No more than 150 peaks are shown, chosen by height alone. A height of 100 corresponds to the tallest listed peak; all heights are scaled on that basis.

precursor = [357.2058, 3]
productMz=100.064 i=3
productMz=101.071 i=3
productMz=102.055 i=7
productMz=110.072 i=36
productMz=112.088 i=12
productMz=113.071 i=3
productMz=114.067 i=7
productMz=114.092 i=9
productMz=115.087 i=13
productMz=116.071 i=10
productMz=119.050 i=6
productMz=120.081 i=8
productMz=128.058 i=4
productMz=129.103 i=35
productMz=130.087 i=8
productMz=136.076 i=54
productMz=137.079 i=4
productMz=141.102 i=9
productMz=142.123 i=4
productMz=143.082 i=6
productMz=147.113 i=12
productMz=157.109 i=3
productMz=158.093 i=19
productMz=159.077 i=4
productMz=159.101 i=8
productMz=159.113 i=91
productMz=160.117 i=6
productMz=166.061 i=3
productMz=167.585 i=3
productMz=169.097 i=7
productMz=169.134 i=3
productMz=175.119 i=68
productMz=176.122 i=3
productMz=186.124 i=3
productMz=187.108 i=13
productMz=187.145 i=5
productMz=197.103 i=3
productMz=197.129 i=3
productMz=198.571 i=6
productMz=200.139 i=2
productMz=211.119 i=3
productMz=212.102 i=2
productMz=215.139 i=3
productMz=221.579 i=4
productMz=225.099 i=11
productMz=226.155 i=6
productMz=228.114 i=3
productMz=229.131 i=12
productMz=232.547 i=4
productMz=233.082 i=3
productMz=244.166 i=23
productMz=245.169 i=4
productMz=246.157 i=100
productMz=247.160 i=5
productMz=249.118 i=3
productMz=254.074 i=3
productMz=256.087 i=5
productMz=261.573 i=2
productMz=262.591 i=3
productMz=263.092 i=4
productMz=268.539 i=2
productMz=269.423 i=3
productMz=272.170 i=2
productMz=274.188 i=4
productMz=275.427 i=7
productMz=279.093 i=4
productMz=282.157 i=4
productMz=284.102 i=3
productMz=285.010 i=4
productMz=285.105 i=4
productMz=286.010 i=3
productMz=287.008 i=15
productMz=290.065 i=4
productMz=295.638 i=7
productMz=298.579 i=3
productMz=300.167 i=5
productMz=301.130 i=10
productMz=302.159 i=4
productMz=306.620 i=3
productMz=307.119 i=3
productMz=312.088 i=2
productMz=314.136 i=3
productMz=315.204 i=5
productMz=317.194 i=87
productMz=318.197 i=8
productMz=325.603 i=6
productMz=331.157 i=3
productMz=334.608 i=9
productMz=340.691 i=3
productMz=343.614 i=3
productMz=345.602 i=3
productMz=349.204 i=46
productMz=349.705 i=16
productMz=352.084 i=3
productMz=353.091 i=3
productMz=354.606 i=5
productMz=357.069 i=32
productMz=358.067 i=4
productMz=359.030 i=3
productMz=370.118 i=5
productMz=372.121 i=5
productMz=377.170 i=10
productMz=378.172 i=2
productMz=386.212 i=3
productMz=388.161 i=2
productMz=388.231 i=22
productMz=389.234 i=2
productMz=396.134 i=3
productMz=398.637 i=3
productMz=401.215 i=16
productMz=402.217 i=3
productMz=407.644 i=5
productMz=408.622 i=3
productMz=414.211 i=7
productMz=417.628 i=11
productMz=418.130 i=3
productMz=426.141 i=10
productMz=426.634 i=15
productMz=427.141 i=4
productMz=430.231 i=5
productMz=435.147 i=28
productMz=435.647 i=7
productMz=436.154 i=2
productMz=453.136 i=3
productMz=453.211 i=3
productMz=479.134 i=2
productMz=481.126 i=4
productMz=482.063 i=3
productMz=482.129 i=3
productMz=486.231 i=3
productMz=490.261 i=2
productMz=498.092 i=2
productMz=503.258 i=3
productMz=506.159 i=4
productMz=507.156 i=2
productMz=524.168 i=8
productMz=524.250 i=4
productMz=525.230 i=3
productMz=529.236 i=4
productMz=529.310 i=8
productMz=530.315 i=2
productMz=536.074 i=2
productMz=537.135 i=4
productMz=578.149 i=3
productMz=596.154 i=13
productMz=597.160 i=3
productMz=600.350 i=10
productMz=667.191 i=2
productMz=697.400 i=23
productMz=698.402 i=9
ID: SVSVPAKPER
Confidence: 99%
Mods: none | Molecular formula: C46H80N14O15 | Precursor error: +2.6 ppm | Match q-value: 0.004 | From protein: Zinc finger CCCH domain-containing protein 14 (ZC3H14, Q6PJT7) | Position in protein: 331-340 | Organism: Homo sapiens | Observed mass: 1068.596 Da | Cleavage: one end was not made by the enzyme | Residues whose order the peaks leave open: S1-V2, S3-V4, P8-E9
Peak identities:
a2 159.113
y1 175.119
y6^2 349.204
y6 697.400
y1-NH3 158.093
y3 401.215
y6^2 iso1 349.705
b2 187.108
imm. R-NH3 112.088
y5 600.350
y6 iso1 698.402
y4 529.310
b2-H2O 169.097
imm. E 102.055
a2 iso1 160.117
y3 iso1 402.217
y1 iso1 176.122
y1-H2O 157.109
y6-NH3^2 340.691
y4 iso1 530.315

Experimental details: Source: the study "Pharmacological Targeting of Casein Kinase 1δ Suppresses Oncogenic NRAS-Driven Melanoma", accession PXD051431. organism=Homo sapiens. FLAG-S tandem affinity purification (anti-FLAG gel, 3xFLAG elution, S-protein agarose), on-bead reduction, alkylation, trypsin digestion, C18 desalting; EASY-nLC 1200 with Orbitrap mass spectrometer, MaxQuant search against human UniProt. Recorded for this sample: strain: SK-MEL-103; material: cells; treatment: bait: empty vector (FLAG-S); extract: tandem affinity purification (anti-FLAG then S-protein). Proteins were subjected to digestion with trypsin. The measurements used Q Exactive as the mass spectrometer and HCD for fragmentation.